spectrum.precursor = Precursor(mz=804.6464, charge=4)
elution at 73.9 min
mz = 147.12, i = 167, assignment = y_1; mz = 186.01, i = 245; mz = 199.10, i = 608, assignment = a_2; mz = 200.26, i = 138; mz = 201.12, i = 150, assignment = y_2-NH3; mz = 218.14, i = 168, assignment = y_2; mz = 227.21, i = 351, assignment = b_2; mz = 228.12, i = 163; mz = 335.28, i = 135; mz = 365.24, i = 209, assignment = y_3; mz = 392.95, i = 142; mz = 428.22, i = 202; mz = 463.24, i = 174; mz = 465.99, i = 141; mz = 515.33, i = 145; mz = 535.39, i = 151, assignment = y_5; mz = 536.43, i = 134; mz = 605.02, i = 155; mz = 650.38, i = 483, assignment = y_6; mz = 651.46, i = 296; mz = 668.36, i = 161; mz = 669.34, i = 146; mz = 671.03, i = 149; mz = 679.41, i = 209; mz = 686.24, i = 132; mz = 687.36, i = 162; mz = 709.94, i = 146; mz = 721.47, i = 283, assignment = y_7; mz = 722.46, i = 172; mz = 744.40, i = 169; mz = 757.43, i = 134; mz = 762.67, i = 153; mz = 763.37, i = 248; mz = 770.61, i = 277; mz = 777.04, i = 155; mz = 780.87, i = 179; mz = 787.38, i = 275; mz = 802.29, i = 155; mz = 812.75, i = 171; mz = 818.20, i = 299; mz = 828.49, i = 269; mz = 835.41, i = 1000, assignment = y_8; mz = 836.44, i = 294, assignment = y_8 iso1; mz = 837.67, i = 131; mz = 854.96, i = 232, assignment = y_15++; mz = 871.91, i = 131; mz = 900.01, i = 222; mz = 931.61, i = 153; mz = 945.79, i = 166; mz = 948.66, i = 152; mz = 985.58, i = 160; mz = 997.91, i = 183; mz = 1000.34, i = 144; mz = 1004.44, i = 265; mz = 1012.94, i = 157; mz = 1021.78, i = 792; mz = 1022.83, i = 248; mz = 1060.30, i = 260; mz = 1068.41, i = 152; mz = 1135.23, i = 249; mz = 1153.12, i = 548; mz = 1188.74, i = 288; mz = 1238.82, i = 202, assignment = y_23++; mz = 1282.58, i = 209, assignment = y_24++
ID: LLPTEVSTAPAAAEREEEEEDLNADAVFAK
Certainty: 99%
Runners-up: n/a
Chemical formula: C138H219N35O53
Precursor mass error: +1.5 ppm
Backbone bonds with an ion: 11 of 29
Observed mass: 3214.556 Da
Order taken from the database: P3-V6, T8-R15, E16-L22, A26-V27

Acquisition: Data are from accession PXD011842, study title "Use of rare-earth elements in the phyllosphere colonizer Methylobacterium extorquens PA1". The sample under study is from Methylorubrum extorquens PA1. Experimental condition: strain: PA1; material: bacterial cells; setting: in planta (Arabidopsis thaliana phyllosphere). The enzyme used for digestion was trypsin. The measurements used Orbitrap Fusion as the mass spectrometer and HCD for fragmentation. Fragments were measured at unit resolution, so match them within 0.5 m/z.